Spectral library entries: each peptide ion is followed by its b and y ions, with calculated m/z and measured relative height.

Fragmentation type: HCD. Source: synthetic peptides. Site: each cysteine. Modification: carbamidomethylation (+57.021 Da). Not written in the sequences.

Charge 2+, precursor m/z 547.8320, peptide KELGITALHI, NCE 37
(132.102,14) [y1]
(258.145,102) [b2]
(269.161,999) [y2]
(371.229,84) [b3]
(382.245,137) [y3]
(453.282,68) [y4]
(482.285,23) [b9(2+)]
(541.334,56) [b5]
(554.330,125) [y5]
(642.382,23) [b6]
(667.414,28) [y6]
(713.419,134) [b7]
(724.435,136) [y7]
(826.503,136) [b8]
(837.519,110) [y8]
(963.562,7) [b9]
(966.562,57) [y9]

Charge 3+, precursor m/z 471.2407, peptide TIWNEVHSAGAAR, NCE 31
(175.119,130) [y1]
(215.139,232) [b2]
(335.175,208) [y7(2+)]
(374.215,85) [y4]
(384.709,109) [y8(2+)]
(445.252,135) [y5]
(449.230,99) [y9(2+)]
(506.252,371) [y10(2+)]
(515.261,19) [b4]
(532.284,437) [y6]
(599.292,999) [y11(2+)]
(655.834,43) [y12(2+)]
(669.343,629) [y7]
(768.411,195) [y8]
(897.454,140) [y9]
(1011.497,50) [y10]

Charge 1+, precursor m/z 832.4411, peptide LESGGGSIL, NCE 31
(243.134,816) [b2]
(245.186,363) [y2]
(330.166,364) [b3]
(444.209,265) [b5]
(501.230,596) [b6]
(588.262,999) [b7]
(590.314,308) [y7]
(701.346,340) [b8]

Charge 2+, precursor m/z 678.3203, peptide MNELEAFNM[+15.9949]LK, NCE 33
(147.113,109) [y1]
(246.091,999) [b2]
(260.197,69) [y2]
(375.133,963) [b3]
(407.232,130) [y3]
(488.217,80) [b4]
(521.275,295) [y4]
(617.260,23) [b5]
(668.344,368) [y5]
(739.381,678) [y6]
(868.423,832) [y7]
(981.507,425) [y8]
(1096.444,9) [b9]
(1110.550,271) [y9]
(1224.593,88) [y10]

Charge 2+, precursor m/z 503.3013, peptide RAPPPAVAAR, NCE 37
(175.119,521) [y1]
(228.146,332) [b2]
(246.156,36) [y2]
(260.156,100) [b5(2+)]
(292.679,64) [y6(2+)]
(295.674,36) [b6(2+)]
(317.193,32) [y3]
(341.206,235) [y7(2+)]
(345.208,117) [b7(2+)]
(380.727,37) [b8(2+)]
(389.732,225) [y8(2+)]
(416.262,25) [y4]
(487.299,25) [y5]
(584.352,197) [y6]
(590.341,401) [b6]
(681.404,310) [y7]
(689.409,147) [b7]
(760.446,170) [b8]
(778.457,999) [y8]
(831.484,99) [b9]
(849.494,455) [y9]

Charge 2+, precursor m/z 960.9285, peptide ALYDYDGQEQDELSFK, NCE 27
(147.113,188) [y1]
(185.128,752) [b2]
(294.181,284) [y2]
(348.192,239) [b3]
(381.213,792) [y3]
(463.219,545) [b4]
(494.297,322) [y4]
(623.340,229) [y5]
(626.282,181) [b5]
(648.291,47) [y11(2+)]
(729.823,171) [y12(2+)]
(738.367,330) [y6]
(741.309,138) [b6]
(787.336,23) [y13(2+)]
(798.330,30) [b7]
(866.425,343) [y7]
(868.868,294) [y14(2+)]
(925.410,36) [y15(2+)]
(926.389,87) [b8]
(995.468,659) [y8]
(1055.432,59) [b9]
(1123.527,182) [y9]
(1180.548,972) [y10]
(1183.490,32) [b10]
(1295.575,999) [y11]
(1298.517,27) [b11]
(1427.560,44) [b12]
(1458.638,485) [y12]
(1540.644,17) [b13]
(1573.665,476) [y13]
(1736.729,150) [y14]

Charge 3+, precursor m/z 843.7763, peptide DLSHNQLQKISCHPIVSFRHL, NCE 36
(132.102,9) [y1]
(229.118,114) [b2]
(269.161,167) [y2]
(316.150,25) [b3]
(379.719,10) [y6(2+)]
(404.701,7) [b7(2+)]
(425.262,27) [y3]
(436.261,12) [y7(2+)]
(453.209,146) [b4]
(484.787,136) [y8(2+)]
(553.317,66) [y9(2+)]
(567.252,158) [b5]
(572.330,72) [y4]
(589.320,30) [b10(2+)]
(632.836,20) [b11(2+)]
(633.332,29) [y10(2+)]
(659.362,245) [y5]
(676.848,57) [y11(2+)]
(695.311,168) [b6]
(712.851,11) [b12(2+)]
(733.390,66) [y12(2+)]
(758.431,330) [y6]
(781.381,119) [b13(2+)]
(797.438,66) [y13(2+)]
(808.395,135) [b7]
(829.907,16) [b14(2+)]
(861.467,35) [y14(2+)]
(871.515,140) [y7]
(886.449,24) [b15(2+)]
(918.009,38) [y15(2+)]
(936.453,90) [b8]
(968.568,999) [y8]
(982.038,33) [y16(2+)]
(1039.060,80) [y17(2+)]
(1064.548,43) [b9]
(1105.626,82) [y9]
(1107.589,18) [y18(2+)]
(1151.105,17) [y19(2+)]
(1264.664,13) [b11]
(1265.657,40) [y10]
(1352.689,75) [y11]
(1465.773,13) [y12]

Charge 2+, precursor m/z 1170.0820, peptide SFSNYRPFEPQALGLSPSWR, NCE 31
(175.119,455) [y1]
(235.108,118) [b2]
(361.198,115) [y2]
(545.283,268) [y4]
(599.246,138) [b5]
(632.315,116) [y5]
(712.833,109) [b12(2+)]
(755.347,521) [b6]
(802.421,107) [y7]
(952.494,105) [y16(2+)]
(1128.511,789) [b9]
(1211.653,999) [y11]
(1340.696,167) [y12]
(1537.743,109) [b13]
(1584.817,678) [y14]
(1707.849,171) [b15]
(1794.881,142) [b16]

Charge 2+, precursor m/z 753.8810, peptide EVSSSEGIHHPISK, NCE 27
(147.113,75) [y1]
(229.118,197) [b2]
(234.145,377) [y2]
(316.150,52) [b3]
(347.229,73) [y3]
(444.282,999) [y4]
(581.341,340) [y5]
(596.309,168) [y11(2+)]
(637.312,109) [b12(2+)]
(639.826,793) [y12(2+)]
(676.278,53) [b7]
(680.828,107) [b13(2+)]
(689.360,93) [y13(2+)]
(718.399,379) [y6]
(831.484,51) [y7]
(888.505,278) [y8]
(926.421,274) [b9]
(1017.548,188) [y9]
(1063.480,538) [b10]
(1104.580,190) [y10]
(1191.612,151) [y11]
(1273.617,207) [b12]
(1278.644,431) [y12]